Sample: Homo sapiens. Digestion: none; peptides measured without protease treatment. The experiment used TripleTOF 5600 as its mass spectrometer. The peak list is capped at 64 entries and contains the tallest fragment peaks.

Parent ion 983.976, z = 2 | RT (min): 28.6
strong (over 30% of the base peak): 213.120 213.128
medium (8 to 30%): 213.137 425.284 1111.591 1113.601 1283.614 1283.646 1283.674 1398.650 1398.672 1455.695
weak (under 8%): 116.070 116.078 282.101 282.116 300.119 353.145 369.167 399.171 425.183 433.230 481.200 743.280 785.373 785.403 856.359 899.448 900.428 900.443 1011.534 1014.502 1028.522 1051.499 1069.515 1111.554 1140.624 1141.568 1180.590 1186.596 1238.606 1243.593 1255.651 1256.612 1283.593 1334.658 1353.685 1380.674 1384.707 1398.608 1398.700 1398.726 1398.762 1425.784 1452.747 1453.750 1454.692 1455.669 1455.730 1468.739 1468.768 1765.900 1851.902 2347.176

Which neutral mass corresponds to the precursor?
Subtract 1.00728 from the m/z and multiply the result by 2: 1965.937 Da.

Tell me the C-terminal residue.
That is proline (P).

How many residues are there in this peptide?
The peptide has 19 residues.

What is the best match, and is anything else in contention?
DPSAQDELGRTLDGIGEPP [firm]

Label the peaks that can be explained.
  116.070 y1 +P
  213.120 y2 +P
  1111.591 y11
  1353.685 y13 +EL
  1468.739 y14 +D
  300.119 b3 +DPS
  743.280 b7
  856.359 b8 +L
  1283.614 b12
  1398.650 b13 +D
  1455.669 b14 +G
  1851.902 b18
  353.145 b4-H2O
  481.200 b5-H2O
  1051.499 b10-H2O

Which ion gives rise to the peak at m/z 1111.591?
m/z 1111.591 is identified as y11, representing the last 11 residues (GRTLDGIGEPP), charge 1+.

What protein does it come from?
Phosphatidylinositol-3,5-bisphosphate 3-phosphatase MTMR4 (MTMR4, Q9NYA4), residues 734 to 752.

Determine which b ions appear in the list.
b3, b7, b8, b12, b13, b14 and b18.

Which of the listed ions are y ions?
y1, y2, y11, y13 and y14.